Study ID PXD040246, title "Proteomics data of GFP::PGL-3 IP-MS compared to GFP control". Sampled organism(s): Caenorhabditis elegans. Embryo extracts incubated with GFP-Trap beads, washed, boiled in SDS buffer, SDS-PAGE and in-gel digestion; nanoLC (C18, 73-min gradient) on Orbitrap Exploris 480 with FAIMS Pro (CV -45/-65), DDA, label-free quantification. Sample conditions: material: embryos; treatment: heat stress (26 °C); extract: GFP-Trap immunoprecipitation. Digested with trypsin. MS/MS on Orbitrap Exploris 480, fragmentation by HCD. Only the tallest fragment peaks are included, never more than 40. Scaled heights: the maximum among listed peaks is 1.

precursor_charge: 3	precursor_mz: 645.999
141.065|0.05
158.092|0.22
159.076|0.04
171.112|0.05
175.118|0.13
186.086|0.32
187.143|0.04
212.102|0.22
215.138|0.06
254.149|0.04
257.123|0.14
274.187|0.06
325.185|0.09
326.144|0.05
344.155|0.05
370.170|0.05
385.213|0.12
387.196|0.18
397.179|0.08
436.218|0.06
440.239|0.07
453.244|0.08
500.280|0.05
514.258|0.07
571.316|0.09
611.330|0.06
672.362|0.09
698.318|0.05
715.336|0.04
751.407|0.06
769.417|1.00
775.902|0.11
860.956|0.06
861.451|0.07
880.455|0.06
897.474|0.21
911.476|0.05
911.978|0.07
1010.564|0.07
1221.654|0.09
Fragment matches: 175.118 [y1 +R]; 387.196 [y3 +PD]; 500.280 [y4 +I]; 571.316 [y5 +A]; 672.362 [y6 +T]; 769.417 [y7 +P]; 385.213 [y7++]; 897.474 [y8 +Q]; 1010.564 [y9 +I]; 1221.654 [y11 +PN]; 611.330 [y11++]; 911.476 [y18++]; 186.086 [b2 +NA]; 257.123 [b3 +A]; 344.155 [b4 +S]; 514.258 [b6 +AV]; 715.336 [b8 +SN]; 370.170 [y3-NH3]; 751.407 [y7-H2O]; 880.455 [y8-NH3]; 440.239 [y8-H2O++]; 326.144 [b4-H2O]; 397.179 [b5-H2O]; 158.092 [a2]; 141.065 [int. AS-H2O]; 159.076 [int. AS]; 171.112 [int. AV]; 212.102 [int. NP]; 325.185 [int. PNI]; 453.244 [int. PNIQ]; 911.978 [y18++ 13C]
Proposed sequence: NAASAVSNPNIQPTAIPDR
How sure: very high, 99%
Chemical formula: C81H134N26O29
Intensity explained: 88%
Cleavages seen: 14 of 18
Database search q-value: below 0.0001
From protein: WD_REPEATS_REGION domain-containing protein (sec-31, G5EFY6)
Organism: Caenorhabditis elegans
Order taken from the database: A5-V6, S7-N8, P9-N10, P17-D18